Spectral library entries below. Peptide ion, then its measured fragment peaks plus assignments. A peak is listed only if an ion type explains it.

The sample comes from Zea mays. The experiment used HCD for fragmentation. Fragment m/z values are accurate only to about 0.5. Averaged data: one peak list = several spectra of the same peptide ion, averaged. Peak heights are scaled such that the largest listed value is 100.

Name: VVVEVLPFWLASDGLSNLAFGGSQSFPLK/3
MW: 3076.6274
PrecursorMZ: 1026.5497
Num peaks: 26
120.15 36 imm(F)
129.06 27 y(1)-18
147.07 26 y(1)
159.02 29 imm(W)
171.18 39 a(2)
199.13 43 b(2)
298.09 26 b(3)
339.10 24 y(3)-18
357.14 100 y(3)
399.17 20 a(4)
427.19 67 b(4)
428.18 19 b(4) M+1
504.22 29 y(4)
526.22 53 b(5)
527.24 17 b(5) M+1
591.39 22 y(5)
639.37 34 b(6)
783.53 17 y(15)(2+)
863.45 25 y(8)
920.43 61 y(9)
921.47 25 y(9) M+1
1067.53 68 y(10)
1068.57 42 y(10) M+1
1138.54 63 y(11)
1139.51 34 y(11) M+1
1251.62 18 y(12)
Confidence: 99%